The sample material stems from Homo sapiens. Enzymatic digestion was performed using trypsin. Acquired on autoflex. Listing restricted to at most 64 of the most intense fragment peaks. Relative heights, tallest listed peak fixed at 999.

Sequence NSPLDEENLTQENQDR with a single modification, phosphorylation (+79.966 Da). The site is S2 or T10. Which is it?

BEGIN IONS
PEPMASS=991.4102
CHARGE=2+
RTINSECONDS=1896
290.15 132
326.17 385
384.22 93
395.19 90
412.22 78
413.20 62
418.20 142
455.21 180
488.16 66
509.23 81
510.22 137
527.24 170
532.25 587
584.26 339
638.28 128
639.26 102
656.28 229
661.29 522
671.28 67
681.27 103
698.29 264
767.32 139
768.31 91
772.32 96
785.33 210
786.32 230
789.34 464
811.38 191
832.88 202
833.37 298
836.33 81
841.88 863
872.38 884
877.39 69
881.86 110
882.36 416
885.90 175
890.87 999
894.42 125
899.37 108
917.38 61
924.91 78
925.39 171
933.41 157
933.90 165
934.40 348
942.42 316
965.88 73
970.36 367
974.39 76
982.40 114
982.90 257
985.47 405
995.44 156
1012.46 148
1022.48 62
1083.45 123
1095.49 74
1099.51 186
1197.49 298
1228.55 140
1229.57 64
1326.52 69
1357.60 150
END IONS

The peptide is NSPLDEENLT[Phospho]QENQDR; the site is T10. y14²⁺ at 890.87, y7 at 970.36 and y9 at 1197.49 can be explained by T10 but not by S2.

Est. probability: 99%
Annotated peaks: 890.87 (y14²⁺), 872.38 (y7-H3PO4), 841.88 (y14-H3PO4²⁺), 532.25 (y4), 661.29 (y5), 789.34 (y6), 882.36 (b8-NH3), 985.47 (y8-H3PO4), 326.17 (PLD internal), 970.36 (y7), 934.40 (y15²⁺), 584.26 (PLDEE internal), 942.42 (precursor-H3PO4²⁺), 1197.49 (y9), 698.29 (PLDEEN internal), 982.90 (precursor-NH3²⁺), 656.28 (b6), 785.33 (b7), 1099.51 (y9-H3PO4), 455.21 (PLDE internal), 925.39 (y15-H2O²⁺), 527.24 (b5), 995.44 (b9-NH3), 1357.60 (y11-H3PO4), 1012.46 (b9), 418.20 (y3), 1228.55 (y10-H3PO4), 767.32 (b7-H2O), 510.22 (b5-NH3), 290.15 (y2), 638.28 (b6-H2O), 1083.45 (y8), 982.40 (precursor-H2O²⁺), 881.86 (y14-H2O²⁺), 899.37 (b8), 639.26 (b6-NH3), 772.32 (y6-NH3), 384.22 (a4), 768.31 (b7-NH3), 395.19 (b4-NH3), 509.23 (b5-H2O), 412.22 (b4), 1095.49 (b10-H3PO4), 1326.52 (y10), 488.16 (DEEN internal), 413.20 (SPLD internal)